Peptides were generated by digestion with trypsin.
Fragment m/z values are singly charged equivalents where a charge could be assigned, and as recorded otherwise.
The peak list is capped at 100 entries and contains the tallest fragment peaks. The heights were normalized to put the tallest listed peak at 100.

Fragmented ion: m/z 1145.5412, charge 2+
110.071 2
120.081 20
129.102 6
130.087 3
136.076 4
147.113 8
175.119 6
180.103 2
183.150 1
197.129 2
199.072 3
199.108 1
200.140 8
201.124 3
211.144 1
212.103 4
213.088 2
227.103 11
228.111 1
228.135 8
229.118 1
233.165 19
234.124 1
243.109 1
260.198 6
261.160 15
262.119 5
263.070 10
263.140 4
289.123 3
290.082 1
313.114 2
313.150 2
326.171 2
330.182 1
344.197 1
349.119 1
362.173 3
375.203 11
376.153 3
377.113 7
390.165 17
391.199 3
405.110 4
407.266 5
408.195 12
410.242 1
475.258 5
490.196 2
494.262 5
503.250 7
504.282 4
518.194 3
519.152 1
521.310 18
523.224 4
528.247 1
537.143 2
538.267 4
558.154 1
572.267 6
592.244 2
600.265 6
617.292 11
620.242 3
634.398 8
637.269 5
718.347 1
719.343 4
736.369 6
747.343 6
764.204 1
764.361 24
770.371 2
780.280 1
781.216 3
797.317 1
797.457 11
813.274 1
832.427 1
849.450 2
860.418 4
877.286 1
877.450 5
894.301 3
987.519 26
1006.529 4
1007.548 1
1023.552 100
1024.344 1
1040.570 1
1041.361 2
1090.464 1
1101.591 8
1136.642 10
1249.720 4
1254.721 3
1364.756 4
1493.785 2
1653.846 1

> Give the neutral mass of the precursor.
Multiplying (m/z − 1.00728) by 2 gives a neutral mass of 2289.068 Da.

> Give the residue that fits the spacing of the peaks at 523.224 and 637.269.
The distance between the peaks is 114.045, which fits the residue mass of asparagine (N), 114.043.

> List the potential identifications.
- FIM[Oxidation]DNC[Carbamidomethyl]EDLIPEYLNFIK, 99%

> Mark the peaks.
120.081 imm(F); 129.102 y1-H2O; 130.087 y1-NH3; 136.076 imm(Y); 147.113 y1; 183.150 int. IP-CO; 199.108 int. PE-CO; 200.140 int. LN-CO; 201.124 int. DL-CO; 211.144 int. IP; 227.103 int. PE; 228.135 int. LN; 229.118 int. DL; 233.165 a2; 234.124 int. NF-CO; 260.198 y2; 261.160 b2; 262.119 int. NF; 263.070 int. M[Oxidation]D; 290.082 int. C[Carbamidomethyl]E; 344.197 b3-CH4SO; 375.203 int. LNF; 376.153 int. IM[Oxidation]D; 377.113 int. M[Oxidation]DN; 390.165 int. PEY; 391.199 int. YLN; 405.110 int. C[Carbamidomethyl]ED; 407.266 y3; 408.195 b3; 490.196 int. IM[Oxidation]DN; 503.250 int. IPEY; 504.282 y4-NH3; 518.194 int. C[Carbamidomethyl]EDL; 519.152 int. DNC[Carbamidomethyl]E; 521.310 y4; 523.224 b4; 537.143 int. M[Oxidation]DNC[Carbamidomethyl]; 538.267 int. YLNF; 617.292 int. PEYLN; 620.242 b5-NH3; 634.398 y5; 637.269 b5; 764.361 int. PEYLNF; 780.280 b6-NH3; 797.457 y6; 1006.529 y8-NH3; 1023.552 y8; 1024.344 b8-NH3; 1041.361 b8; 1136.642 y9; 1249.720 y10; 1364.756 y11; 1493.785 y12

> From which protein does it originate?
Heat shock protein 83 (SFRICE030031.2, A0A2H1WKY2, Spodoptera frugiperda), residues 355 to 372; it is shared, with other genes numbering 2.

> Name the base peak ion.
You are looking at y8 at m/z 1023.552, which corresponds to the last 8 residues (PEYLNFIK), charge 1+.

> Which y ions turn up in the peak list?
y1, y2, y3, y4, y5, y6, y8, y9, y10, y11 and y12.

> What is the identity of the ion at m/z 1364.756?
m/z 1364.756 is labelled y11, which refers to the last 11 residues (DLIPEYLNFIK), charge 1+.